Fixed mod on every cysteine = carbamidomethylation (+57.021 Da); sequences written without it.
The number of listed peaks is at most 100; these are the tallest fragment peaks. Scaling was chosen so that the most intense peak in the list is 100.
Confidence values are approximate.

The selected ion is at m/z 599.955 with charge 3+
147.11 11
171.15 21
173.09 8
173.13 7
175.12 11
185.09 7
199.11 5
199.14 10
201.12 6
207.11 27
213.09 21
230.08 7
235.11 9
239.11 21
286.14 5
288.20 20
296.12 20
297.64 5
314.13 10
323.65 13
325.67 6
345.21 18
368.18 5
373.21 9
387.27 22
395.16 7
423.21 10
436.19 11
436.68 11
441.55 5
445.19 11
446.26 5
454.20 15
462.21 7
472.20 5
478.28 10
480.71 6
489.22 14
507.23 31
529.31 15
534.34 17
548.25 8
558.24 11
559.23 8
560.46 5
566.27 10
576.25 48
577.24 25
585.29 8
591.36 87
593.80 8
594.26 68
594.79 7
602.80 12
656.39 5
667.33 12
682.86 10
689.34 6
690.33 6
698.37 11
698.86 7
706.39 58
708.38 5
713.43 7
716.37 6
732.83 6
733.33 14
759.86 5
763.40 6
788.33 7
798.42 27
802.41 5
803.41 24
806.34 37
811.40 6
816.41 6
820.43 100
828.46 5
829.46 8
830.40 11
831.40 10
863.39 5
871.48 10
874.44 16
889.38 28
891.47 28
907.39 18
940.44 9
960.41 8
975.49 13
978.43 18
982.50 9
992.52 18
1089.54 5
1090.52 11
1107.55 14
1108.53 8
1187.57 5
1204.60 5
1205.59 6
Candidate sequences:
  HTGPNSPDTANDGFVRL: 99%
Modifications: none | Monoisotopic mass: 1796.8442 Da | Matched intensity: 64% | Backbone bonds with an ion: 12 of 16 | Order taken from the database: H1-T2, G3-N5, R16-L17
Peak annotations: 820.43 is y(7); 591.36 is y(5); 594.26 is b(6); 706.39 is y(6); 576.25 is b(6)-H2O; 806.34 is b(8); 507.23 is b(5); 891.47 is y(8); 889.38 is b(9)-H2O; 577.24 is b(6)-NH3; 803.41 is y(7)-NH3; 387.27 is y(3); 239.11 is b(2); 213.09 is int(PD); 288.20 is y(2); 296.12 is int(PDT-H2O); 978.43 is b(10); 907.39 is b(9); 992.52 is y(9); 534.34 is y(4); 874.44 is y(8)-NH3; 454.20 is b(9)^2; 1107.55 is y(10); 489.22 is b(5)-H2O; 975.49 is y(9)-NH3; 602.80 is y(11)^2; 1090.52 is y(10)-NH3; 445.19 is b(9)-H2O^2; 314.13 is int(PDT); 566.27 is a(6); 593.80 is y(11)-H2O^2; 173.09 is int(TA); 960.41 is b(10)-H2O; 185.09 is int(SP); 230.08 is int(ND); 395.16 is b(8)-NH3^2; 788.33 is b(8)-H2O; 480.71 is b(10)-H2O^2; 1089.54 is y(10)-H2O; 1187.57 is y(11)-NH3; 802.41 is y(7)-H2O; 1204.60 is y(11); 297.64 is b(6)^2

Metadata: In terms of species, the sample is from Homo sapiens. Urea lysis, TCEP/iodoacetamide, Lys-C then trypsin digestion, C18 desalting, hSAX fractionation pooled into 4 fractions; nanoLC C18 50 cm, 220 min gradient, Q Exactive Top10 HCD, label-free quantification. The sample: strain: NB4; material: cells; medium: RPMI-1640; method: label-free nanoLC-MS/MS, Q Exactive, Top10 HCD. Dissociation method: HCD.